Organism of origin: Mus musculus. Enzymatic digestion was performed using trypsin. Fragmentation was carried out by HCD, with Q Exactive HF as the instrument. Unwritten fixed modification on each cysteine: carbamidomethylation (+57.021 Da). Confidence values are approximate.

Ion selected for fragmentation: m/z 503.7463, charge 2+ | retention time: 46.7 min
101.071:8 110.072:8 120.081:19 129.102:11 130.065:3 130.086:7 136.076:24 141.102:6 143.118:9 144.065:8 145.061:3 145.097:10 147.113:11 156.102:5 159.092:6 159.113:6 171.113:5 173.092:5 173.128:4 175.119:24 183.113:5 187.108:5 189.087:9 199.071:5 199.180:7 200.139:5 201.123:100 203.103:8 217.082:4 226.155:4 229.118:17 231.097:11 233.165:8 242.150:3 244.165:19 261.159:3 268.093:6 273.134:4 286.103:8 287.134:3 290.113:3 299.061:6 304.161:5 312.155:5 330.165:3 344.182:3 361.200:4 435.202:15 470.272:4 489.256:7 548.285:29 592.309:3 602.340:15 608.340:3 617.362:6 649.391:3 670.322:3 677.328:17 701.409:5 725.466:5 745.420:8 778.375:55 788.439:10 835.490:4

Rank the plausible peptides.
DITEIMER
Est. probability: 99%

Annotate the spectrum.
175.12 [y1], 304.16 [y2], 435.20 [y3], 548.29 [y4], 677.33 [y5], 778.38 [y6], 229.12 [b2], 330.17 [b3], 287.13 [y2-NH3], 312.16 [b3-H2O], 201.12 [a2], 203.10 [int(TE-CO)], 231.10 [int(TE)], 344.18 [int(ITE)]

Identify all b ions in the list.
b2 and b3.

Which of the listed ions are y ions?
y1, y2, y3, y4, y5 and y6.